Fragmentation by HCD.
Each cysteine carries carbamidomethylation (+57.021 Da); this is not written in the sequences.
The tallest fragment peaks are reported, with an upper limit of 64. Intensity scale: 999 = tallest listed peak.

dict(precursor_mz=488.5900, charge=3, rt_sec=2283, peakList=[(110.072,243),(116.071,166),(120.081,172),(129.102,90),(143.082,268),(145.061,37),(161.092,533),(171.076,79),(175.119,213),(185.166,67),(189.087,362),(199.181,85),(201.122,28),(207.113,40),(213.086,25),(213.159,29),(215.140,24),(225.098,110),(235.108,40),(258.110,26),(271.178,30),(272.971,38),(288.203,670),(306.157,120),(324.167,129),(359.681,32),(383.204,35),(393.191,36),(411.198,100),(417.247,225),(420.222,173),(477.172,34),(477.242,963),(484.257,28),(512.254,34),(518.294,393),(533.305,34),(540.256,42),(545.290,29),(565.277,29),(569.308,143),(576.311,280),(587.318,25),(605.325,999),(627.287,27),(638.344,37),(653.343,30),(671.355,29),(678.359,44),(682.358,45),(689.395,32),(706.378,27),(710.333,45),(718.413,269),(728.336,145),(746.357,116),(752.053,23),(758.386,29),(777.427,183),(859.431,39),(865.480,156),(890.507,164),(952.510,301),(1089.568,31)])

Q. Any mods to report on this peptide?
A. No modifications to list.

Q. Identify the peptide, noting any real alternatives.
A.
1) TSSVHSFLSTELR, probability 99%

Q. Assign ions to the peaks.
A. 110.07 Imm-H, 120.08 Imm-F, 161.09 a2, 171.08 b2-H2O, 175.12 y1, 189.09 b2, 201.12 internal LS, 207.11 internal SF-CO, 225.10 internal HS, 235.11 internal SF, 258.11 b3-H2O, 271.18 y2-NH3, 288.20 y2, 306.16 internal SVH-H2O, 324.17 internal SVH, 411.20 internal SSVH, 417.25 y3, 518.29 y4, 545.29 y9 2+, 587.32 y5-H2O, 605.33 y5, 638.34 y11 2+, 718.41 y6, 728.34 b7-H2O, 859.43 b8, 865.48 y7, 952.51 y8, 1089.57 y9

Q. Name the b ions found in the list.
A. b2 and b8.